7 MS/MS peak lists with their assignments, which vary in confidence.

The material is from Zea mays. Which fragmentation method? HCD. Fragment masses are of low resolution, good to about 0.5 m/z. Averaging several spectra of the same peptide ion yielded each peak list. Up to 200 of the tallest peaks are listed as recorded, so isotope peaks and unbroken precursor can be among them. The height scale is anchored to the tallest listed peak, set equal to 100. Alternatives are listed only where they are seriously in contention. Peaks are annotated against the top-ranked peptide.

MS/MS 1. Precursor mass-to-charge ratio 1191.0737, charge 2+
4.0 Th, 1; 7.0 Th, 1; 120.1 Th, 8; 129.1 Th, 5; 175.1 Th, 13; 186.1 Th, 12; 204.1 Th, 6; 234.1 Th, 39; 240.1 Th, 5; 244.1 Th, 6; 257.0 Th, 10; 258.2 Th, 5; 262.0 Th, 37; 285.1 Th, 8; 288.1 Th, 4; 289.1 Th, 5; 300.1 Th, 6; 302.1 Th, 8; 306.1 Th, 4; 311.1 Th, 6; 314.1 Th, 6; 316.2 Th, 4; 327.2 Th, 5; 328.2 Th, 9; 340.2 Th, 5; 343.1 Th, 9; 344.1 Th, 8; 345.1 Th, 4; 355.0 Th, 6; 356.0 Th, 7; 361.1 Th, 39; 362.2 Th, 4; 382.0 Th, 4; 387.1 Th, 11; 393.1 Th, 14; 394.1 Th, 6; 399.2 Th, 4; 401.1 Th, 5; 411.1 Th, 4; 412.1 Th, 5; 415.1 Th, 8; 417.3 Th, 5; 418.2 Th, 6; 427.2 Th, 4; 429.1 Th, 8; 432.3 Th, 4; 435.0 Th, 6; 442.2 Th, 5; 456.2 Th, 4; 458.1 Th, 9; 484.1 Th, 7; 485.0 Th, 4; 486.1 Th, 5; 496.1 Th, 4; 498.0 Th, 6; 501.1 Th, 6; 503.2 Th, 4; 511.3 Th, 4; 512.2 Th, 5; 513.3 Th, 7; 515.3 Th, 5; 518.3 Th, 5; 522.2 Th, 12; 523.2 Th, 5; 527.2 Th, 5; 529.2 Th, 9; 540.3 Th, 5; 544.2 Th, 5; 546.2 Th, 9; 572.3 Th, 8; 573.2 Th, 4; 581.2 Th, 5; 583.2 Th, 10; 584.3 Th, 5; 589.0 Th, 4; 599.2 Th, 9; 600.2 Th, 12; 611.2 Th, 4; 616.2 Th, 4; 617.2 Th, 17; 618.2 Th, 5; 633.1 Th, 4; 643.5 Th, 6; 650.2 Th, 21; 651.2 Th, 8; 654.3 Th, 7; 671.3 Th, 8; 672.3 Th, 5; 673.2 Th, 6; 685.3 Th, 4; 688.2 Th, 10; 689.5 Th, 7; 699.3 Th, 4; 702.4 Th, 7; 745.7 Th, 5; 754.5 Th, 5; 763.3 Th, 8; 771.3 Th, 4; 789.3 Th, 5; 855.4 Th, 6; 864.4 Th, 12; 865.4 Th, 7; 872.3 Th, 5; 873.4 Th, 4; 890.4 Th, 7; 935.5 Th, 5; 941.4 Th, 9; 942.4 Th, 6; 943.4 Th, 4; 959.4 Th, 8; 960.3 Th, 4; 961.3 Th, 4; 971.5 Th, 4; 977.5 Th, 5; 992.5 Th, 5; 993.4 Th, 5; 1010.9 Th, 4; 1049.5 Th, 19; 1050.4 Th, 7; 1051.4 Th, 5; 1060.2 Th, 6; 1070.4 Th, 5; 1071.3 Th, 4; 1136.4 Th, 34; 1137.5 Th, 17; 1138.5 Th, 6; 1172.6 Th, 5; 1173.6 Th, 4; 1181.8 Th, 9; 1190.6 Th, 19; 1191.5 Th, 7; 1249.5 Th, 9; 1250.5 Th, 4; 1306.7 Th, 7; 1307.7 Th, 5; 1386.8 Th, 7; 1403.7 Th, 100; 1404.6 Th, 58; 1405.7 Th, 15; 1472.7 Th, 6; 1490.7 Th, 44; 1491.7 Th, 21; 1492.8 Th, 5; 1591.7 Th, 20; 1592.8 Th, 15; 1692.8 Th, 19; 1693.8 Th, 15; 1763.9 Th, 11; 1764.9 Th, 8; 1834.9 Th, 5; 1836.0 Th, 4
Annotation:
y1 +R	175.1
y2 +M	306.1
y3 +S	393.1
y4 +E	522.2
y5 +Q	650.2
y6 +I	763.3
y7 +T	864.4
y8 +Q[+0.9840]	993.4
y9 +G	1050.4
y10 +S	1137.5
y12^2 +GL	654.3
y13 +P	1404.6
y14 +S	1491.7
y15 +T	1592.8
y20^2	1010.9
b2 +NF	262.0
b3 +V	361.1
b4 +G	418.2
b5 +Q	546.2
b6 +A	617.2
b7 +A	688.2
b8 +T	789.3
b9 +T	890.4
b10 +S	977.5
y2-H2O	288.1
y2-NH3	289.1
b2-H2O	244.1
b3-H2O	343.1
b4-NH3	401.1
b5-NH3	529.2
b6-H2O	599.2
b6-NH3	600.2
b7-NH3	671.3
b8-H2O	771.3
b9-H2O	872.3
b10-H2O	959.4
a2	234.1
a5	518.3
precursor-H2O^2	1181.8
imm(F)	120.1
b3+i	362.2
y4+i	523.2
b6+i	618.2
y5+i	651.2
y7+i	865.4
y9+i	1051.4
y10+i	1138.5
y13+i	1405.7
y14+i	1492.8
Peptide candidates:
  NFVGQAATTSPGLSGQ[+0.9840]TIQESMR | highly likely, 95%
  NFVGQAATTSPGLSGQTIQ[+0.9840]ESMR | less likely, 5%
Localization is not certain.

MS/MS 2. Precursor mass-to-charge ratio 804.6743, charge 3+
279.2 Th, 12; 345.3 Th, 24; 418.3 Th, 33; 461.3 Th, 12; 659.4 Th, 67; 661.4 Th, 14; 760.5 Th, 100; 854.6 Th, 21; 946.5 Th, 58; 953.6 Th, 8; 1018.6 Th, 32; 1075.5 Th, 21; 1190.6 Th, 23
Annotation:
y3 +ENR	418.3
y5 +LQ	659.4
y6 +T	760.5
y7 +W	946.5
y8 +E	1075.5
y9 +D	1190.6
Peptide candidates:
  MAYDYYASGAEDEWTLQENR | highly likely, 90%

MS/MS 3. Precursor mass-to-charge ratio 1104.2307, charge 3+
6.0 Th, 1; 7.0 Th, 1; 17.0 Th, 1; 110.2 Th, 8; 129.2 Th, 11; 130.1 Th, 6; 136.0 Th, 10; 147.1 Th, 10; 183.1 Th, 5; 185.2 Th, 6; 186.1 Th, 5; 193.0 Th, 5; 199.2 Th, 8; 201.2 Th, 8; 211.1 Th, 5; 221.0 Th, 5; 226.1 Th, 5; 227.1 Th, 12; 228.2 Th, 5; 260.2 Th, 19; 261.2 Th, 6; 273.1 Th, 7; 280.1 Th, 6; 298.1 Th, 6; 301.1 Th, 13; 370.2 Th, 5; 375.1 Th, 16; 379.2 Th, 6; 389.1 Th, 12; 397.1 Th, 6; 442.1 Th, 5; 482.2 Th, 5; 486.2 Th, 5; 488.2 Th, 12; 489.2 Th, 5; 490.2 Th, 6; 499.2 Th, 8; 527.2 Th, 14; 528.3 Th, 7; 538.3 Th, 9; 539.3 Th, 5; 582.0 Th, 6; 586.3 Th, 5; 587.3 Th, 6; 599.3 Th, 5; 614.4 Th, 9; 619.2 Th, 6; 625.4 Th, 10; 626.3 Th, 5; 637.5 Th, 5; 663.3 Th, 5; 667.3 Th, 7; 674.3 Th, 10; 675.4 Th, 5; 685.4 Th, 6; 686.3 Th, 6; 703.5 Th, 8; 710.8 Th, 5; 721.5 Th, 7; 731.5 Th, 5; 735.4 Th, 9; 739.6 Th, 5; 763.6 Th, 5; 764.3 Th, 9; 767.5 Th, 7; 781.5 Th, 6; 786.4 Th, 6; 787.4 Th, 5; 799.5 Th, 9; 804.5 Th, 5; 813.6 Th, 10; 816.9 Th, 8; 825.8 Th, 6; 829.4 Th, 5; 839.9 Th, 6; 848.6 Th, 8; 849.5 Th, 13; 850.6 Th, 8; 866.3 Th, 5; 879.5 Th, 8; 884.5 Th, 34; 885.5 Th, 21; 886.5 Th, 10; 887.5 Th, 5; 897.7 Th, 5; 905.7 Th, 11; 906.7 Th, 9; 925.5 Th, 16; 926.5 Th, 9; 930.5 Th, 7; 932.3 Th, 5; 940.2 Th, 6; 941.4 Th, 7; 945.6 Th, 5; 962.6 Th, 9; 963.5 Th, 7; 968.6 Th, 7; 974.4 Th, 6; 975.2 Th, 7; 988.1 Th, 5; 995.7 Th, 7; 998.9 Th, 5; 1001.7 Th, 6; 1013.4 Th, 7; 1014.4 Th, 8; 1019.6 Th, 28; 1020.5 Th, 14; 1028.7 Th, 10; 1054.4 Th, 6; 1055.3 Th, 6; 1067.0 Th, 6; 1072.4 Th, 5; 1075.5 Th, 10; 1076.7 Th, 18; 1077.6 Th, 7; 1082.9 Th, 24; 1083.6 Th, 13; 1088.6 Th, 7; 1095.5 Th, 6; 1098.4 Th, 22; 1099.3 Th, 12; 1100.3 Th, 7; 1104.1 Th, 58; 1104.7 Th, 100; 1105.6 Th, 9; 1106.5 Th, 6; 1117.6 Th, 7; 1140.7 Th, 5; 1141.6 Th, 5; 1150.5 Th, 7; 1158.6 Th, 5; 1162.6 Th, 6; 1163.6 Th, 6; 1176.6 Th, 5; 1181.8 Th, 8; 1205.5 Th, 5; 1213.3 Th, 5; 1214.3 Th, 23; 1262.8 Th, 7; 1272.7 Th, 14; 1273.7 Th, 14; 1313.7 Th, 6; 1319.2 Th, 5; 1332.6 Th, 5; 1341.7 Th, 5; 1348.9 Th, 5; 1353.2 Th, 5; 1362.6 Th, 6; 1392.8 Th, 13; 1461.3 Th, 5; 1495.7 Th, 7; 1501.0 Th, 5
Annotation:
y1 +K	147.1
y2 +L	260.2
y3 +D	375.1
y4 +I	488.2
y5 +V	587.3
y6 +S	674.3
y8 +PL	884.5
y10 +YQ[+0.9840]	1176.6
y11 +P	1273.7
y25^2	1313.7
y27^2 +SA	1392.8
y28^2 +H	1461.3
b2 +LL	227.1
b4 +YH	527.2
b5 +S	614.4
b7 +AT	786.4
b13	1332.6
b14^2 +H	735.4
b18^2	905.7
b19^2 +N	962.6
b20^2 +N	1019.6
b23^2 +PYQ[+0.9840]	1214.3
b24^2 +P	1262.8
b25^2 +L	1319.2
b26^2 +S	1362.6
y10-H2O	1158.6
b6-H2O	667.3
a5	586.3
b16^2 or y23^3	813.6
precursor-H2O^3	1098.4
imm(Y)	136.0
y4+i	489.2
y6+i	675.4
y8+i	885.5
Peptide candidates:
  LLYHSATSSAGPM[+15.9949]HGVALNNPYQ[+0.9840]PLSVIDLK | about even, 50%
  LLYHSATSSAGPM[+15.9949]HGVALNN[+0.9840]PYQPLSVIDLK | less likely, 35%
  LLYHSATSSAGPM[+15.9949]HGVALN[+0.9840]NPYQPLSVIDLK | less likely, 15%
Localization is not certain.

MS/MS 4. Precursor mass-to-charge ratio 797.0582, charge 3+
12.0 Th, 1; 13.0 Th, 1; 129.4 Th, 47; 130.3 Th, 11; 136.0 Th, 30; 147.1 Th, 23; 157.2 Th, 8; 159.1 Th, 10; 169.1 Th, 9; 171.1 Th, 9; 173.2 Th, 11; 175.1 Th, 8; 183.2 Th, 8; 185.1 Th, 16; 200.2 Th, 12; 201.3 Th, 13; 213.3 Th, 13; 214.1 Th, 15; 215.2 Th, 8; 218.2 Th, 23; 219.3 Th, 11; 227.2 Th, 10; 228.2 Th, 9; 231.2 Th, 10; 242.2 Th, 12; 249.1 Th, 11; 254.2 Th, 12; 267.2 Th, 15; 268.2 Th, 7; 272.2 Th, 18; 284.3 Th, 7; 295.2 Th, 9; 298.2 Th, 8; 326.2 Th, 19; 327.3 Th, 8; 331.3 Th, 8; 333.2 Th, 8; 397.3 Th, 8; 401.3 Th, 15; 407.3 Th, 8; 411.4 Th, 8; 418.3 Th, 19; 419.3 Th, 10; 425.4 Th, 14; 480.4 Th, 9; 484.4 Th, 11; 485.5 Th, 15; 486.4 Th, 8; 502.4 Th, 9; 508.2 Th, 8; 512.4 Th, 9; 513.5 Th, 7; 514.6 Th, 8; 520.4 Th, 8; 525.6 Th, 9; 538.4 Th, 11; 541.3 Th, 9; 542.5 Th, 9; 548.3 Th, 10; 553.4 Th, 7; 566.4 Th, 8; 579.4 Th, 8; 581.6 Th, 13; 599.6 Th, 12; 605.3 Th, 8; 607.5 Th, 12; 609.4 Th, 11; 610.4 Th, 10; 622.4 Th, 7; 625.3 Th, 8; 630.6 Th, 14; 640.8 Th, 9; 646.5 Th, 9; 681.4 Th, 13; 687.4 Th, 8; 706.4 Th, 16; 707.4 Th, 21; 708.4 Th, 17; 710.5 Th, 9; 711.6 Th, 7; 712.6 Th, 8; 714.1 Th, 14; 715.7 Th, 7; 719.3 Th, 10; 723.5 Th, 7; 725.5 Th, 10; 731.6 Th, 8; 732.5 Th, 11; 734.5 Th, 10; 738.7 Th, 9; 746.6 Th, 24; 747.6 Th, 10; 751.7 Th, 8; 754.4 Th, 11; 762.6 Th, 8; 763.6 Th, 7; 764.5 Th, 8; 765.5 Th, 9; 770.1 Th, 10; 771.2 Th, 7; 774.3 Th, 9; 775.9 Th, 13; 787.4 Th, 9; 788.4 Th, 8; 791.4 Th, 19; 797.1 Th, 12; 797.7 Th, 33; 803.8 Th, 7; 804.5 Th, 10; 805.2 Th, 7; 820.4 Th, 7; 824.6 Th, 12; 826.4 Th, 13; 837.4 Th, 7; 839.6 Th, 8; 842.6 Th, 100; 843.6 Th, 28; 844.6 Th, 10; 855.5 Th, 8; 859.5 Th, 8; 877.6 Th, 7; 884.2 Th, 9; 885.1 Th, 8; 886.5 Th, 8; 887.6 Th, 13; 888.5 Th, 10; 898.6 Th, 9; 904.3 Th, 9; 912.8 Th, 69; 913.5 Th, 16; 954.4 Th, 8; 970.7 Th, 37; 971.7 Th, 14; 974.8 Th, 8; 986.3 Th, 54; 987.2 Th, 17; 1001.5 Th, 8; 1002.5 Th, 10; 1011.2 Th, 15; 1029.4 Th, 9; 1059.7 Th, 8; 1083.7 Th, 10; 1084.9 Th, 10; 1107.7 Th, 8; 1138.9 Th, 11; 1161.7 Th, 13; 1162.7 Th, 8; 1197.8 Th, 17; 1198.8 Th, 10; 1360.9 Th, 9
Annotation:
y1 +K	147.1
y2 +A	218.2
y3 +I	331.3
y4 +S	418.3
y6 +LV	630.6
y8 +PD	842.6
y9 +K	970.7
y10 +I	1083.7
y11 +N	1197.8
y11^2	599.6
y12 +Y	1360.9
y13^2 +M	746.6
y15^2 +C[+57.0215]D	884.2
y16^2 +G	912.8
y17^2 +F	986.3
y18^2 +M[+15.9949]	1059.7
y20^2 +GT	1138.9
b2 +LG	171.1
b3 +T	272.2
b5 +M[+15.9949]F	566.4
b8 +GC[+57.0215]D	898.6
b9 +M	1029.4
b12^2 +YNI	710.5
b13^2 +K	774.3
y2-H2O	200.2
y8-H2O	824.6
b3-H2O	254.2
b5-H2O	548.3
b6-H2O	605.3
a9	1001.5
b4-H2O or y4-NH3	401.3
b7-H2O or b13-H2O^2	765.5
precursor-H2O^3	791.4
imm(Y)	136.0
y8+i	843.6
y9+i	971.7
y11+i	1198.8
Peptide candidates:
  LGTM[+15.9949]FGC[+57.0215]DMYNIKPDLVSIAK | almost certain, 99%

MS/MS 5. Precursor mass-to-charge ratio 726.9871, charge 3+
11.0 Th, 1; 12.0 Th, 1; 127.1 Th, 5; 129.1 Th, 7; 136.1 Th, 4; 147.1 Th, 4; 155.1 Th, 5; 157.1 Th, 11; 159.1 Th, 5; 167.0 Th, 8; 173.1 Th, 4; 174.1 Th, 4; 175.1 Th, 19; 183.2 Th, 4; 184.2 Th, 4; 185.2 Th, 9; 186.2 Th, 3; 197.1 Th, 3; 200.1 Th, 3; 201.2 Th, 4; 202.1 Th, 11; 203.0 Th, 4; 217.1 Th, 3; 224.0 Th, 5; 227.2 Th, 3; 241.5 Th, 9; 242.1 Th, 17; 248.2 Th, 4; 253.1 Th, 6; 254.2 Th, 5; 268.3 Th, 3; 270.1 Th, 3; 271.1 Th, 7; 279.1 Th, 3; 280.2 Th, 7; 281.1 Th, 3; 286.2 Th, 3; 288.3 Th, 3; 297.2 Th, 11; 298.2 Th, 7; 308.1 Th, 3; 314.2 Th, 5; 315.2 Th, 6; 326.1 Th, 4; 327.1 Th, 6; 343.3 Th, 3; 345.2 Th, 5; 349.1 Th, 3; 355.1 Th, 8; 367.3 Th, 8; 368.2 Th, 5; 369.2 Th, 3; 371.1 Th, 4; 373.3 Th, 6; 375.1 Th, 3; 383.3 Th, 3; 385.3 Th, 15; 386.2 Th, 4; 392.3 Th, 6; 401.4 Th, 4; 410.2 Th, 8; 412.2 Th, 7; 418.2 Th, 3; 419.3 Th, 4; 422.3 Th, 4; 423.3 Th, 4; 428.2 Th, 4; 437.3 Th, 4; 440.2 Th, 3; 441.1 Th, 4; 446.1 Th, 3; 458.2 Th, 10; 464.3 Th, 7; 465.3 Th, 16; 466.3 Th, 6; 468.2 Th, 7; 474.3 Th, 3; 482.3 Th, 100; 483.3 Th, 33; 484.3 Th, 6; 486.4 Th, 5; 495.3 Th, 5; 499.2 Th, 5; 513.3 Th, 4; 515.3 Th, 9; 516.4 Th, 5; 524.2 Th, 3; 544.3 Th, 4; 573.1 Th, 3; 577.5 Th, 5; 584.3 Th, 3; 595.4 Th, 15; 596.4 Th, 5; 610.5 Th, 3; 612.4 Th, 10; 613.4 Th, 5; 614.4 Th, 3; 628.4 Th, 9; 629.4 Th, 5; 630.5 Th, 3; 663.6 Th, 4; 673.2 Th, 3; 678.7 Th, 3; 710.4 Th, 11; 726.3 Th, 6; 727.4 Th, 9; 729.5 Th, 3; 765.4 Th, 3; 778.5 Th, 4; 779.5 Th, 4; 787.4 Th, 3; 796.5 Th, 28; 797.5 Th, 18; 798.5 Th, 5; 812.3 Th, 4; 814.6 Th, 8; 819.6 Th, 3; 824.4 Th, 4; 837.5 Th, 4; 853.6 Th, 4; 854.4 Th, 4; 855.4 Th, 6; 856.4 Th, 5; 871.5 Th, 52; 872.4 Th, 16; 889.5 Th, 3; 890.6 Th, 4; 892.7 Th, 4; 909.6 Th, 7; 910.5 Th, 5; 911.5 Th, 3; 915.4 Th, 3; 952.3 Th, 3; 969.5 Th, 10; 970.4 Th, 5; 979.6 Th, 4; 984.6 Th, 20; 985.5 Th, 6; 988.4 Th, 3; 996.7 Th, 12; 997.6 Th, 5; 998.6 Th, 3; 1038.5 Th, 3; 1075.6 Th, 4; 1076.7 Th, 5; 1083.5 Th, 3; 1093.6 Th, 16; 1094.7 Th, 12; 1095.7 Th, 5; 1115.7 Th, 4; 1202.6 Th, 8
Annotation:
y1 +R	175.1
y2 +I	288.3
y3 +P	385.3
y4 +P	482.3
y5 +L	595.4
y7 +SN	796.5
y8 +L	909.6
y9 +S	996.7
y10 +P	1093.6
b2 +NS	202.1
y1-H2O	157.1
y3-H2O	367.3
y7-H2O	778.5
b2-NH3	185.2
b10-H3PO4	988.4
y3+i	386.2
y4+i	483.3
y5+i	596.4
y7+i	797.5
y8+i	910.5
y9+i	997.6
y10+i	1094.7
Peptide candidates:
  NSSFGS[+79.9663]TSS[+79.9663]APSLSNLPPIR | less likely, 35%
  NSSFGSTS[+79.9663]S[+79.9663]APSLSNLPPIR | less likely, 20%
  NSSFGST[+79.9663]SS[+79.9663]APSLSNLPPIR | less likely, 15%
  NSSFGS[+79.9663]TS[+79.9663]SAPSLSNLPPIR | less likely, 5%
  something else | less likely, 25%
Localization is not certain.

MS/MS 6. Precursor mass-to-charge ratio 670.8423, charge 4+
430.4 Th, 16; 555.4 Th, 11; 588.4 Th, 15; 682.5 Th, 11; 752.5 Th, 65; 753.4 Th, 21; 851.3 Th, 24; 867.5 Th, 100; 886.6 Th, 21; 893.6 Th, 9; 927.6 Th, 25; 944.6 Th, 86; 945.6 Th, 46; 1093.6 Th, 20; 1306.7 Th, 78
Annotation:
y6	752.5
y7 +D	867.5
y9 +IL	1093.6
b10	944.6
b17^2	851.3
b10-NH3	927.6
y6+i	753.4
b10+i	945.6
Peptide candidates:
  PGPHLITGNGVGFKPDILDMDVMEK | about even, 60%
  something else | about even, 40%

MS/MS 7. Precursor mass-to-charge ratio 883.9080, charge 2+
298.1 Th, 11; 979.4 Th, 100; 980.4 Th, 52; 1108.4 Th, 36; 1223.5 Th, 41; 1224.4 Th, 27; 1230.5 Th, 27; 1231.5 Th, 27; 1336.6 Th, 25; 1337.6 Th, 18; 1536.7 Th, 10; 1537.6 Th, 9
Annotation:
y8	979.4
y9 +E	1108.4
y10 +D	1223.5
y11 +L	1336.6
y13 +AE	1536.7
y8+i	980.4
y10+i	1224.4
y11+i	1337.6
y13+i	1537.6
Peptide candidates:
  MVAELDEPAEMNYVR | highly likely, 90%